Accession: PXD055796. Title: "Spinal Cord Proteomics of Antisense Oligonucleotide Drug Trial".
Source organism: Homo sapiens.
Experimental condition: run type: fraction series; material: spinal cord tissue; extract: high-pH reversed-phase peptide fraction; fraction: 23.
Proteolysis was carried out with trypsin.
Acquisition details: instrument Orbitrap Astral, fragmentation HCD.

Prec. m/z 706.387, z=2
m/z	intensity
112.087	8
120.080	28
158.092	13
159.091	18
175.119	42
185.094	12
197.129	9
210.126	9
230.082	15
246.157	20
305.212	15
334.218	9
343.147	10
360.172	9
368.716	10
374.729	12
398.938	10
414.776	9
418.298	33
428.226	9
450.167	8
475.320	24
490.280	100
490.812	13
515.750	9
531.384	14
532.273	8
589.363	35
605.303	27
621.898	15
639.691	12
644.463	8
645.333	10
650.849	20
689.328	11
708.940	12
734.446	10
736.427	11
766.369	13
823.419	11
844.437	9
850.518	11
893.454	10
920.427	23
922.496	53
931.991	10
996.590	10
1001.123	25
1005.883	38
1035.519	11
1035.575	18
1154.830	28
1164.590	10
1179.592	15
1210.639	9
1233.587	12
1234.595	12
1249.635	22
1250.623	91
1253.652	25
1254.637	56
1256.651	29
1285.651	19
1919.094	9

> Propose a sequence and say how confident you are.
(tmtpro)-GLNFADLMAR 0.99

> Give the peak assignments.
112.087: imm R-NH3 | 120.080: imm F | 158.092: y1-NH3 | 175.119: y1 | 246.157: y2 | 305.212: intact tag | 360.172: y3-NH3 | 475.320: b2 | 490.280: y4 | 589.363: b3 | 605.303: y5 | 736.427: b4 | 823.419: y7 | 920.427: y8-NH3 | 922.496: b6 | 1035.575: b7

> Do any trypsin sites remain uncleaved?
Count: 0.

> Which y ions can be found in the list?
y1, y2, y4, y5 and y7.

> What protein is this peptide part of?
Synaptic vesicle membrane protein VAT-1 homolog (VAT1, Q99536), residues 87 to 96.